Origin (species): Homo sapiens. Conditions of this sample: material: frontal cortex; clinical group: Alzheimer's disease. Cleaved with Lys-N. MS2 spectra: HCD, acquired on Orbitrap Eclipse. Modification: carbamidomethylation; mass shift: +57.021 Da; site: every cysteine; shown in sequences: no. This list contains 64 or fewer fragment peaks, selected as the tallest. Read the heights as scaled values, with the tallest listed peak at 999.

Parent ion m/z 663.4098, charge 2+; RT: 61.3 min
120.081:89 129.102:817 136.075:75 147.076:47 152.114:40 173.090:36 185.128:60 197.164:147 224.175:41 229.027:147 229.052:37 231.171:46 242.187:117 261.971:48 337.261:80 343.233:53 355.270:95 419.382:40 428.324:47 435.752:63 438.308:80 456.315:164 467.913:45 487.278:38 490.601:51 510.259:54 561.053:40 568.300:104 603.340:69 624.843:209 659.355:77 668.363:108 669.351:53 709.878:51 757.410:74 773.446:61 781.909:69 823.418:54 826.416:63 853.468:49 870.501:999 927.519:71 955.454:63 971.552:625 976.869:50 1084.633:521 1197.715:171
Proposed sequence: KLITPAVVSERL
Certainty: very likely
Theoretical neutral mass: 1324.8078 Da | Error: -2.1 ppm | Matched intensity: 52% | Backbone bonds with an ion: 6 of 11 | Source protein: Small ribosomal subunit protein eS25 (RPS25, P62851) | Protein's organism: Homo sapiens | Measured neutral mass: 1324.805 Da
Fragment ions: {"224.175": "b2-H2O", "242.187": "b2", "337.261": "b3-H2O", "355.270": "b3", "428.324": "a4", "435.752": "y8^2+", "438.308": "b4-H2O", "456.315": "b4", "603.340": "y5", "773.446": "y7", "853.468": "y8-NH3", "870.501": "y8", "971.552": "y9", "1084.633": "y10", "1197.715": "y11"}